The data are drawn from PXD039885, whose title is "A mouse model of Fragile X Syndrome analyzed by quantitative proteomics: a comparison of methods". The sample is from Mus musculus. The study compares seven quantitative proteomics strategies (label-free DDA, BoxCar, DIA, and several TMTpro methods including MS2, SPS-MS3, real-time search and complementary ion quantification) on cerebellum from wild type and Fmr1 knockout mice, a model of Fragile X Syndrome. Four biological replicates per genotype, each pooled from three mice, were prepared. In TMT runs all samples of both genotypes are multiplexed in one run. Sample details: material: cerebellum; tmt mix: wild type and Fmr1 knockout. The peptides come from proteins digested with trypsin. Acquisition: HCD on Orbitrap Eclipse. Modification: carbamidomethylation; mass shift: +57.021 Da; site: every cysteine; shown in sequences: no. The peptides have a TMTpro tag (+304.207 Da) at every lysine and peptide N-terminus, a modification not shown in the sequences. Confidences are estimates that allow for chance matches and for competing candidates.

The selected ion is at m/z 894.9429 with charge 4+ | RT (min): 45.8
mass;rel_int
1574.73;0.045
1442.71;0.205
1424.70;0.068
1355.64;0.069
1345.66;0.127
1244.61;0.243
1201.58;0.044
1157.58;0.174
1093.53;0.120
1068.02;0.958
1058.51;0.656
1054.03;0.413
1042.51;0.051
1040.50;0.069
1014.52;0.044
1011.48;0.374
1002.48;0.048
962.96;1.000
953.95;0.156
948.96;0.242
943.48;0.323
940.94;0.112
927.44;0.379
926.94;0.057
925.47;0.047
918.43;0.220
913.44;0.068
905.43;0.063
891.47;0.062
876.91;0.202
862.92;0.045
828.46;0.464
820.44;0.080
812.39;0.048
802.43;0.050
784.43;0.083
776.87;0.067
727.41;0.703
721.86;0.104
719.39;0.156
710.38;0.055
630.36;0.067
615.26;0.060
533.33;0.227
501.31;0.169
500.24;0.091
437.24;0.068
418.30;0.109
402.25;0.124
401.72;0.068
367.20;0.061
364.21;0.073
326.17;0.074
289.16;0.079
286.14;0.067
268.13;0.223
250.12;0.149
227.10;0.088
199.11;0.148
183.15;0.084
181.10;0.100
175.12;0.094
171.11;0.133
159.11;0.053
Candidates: {"LDGETASDSESRAETAPLPTSVDDTPEVLNR": "99%"}
Monoisotopic mass: 3575.7399 Da
Error: +0.7 ppm
Cleavages seen: 25 of 30
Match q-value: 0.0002
Protein match: Phosphatidate cytidylyltransferase 2 (Cds2, Q99L43)
Residues: 26-56
Protein's organism: Mus musculus
Precursor neutral mass: 3575.742 Da
Peak identities:
175.12	y(1)
289.16	y(2)
402.25	y(3)
501.31	y(4)
630.36	y(5)
727.41	y(6)
364.21	y(6)++
828.46	y(7)
943.48	y(8)
1058.51	y(9)
1157.58	y(10)
1244.61	y(11)
1345.66	y(12)
1442.71	y(13)
721.86	y(13)++
418.30	b(1)
533.33	b(2)
719.39	b(4)
820.44	b(5)
891.47	b(6)
1093.53	b(8)
776.87	b(12)++
812.39	b(13)++
876.91	b(14)++
927.44	b(15)++
962.96	b(16)++
1011.48	b(17)++
1068.02	b(18)++
710.38	y(6)-NH3
925.47	y(8)-H2O
1040.50	y(9)-H2O
1424.70	y(13)-H2O
802.43	b(5)-H2O
918.43	b(15)-H2O++
953.95	b(16)-H2O++
1002.48	b(17)-H2O++
1201.58	b(21)-H2O++
171.11	int(PT-CO)
181.10	int(PT-H2O)
199.11	int(PT)
227.10	int(PE)
268.13	int(PTS-H2O)
286.14	int(PTS)
326.17	int(PEV)
500.24	int(PTSVD)
615.26	int(PTSVDD)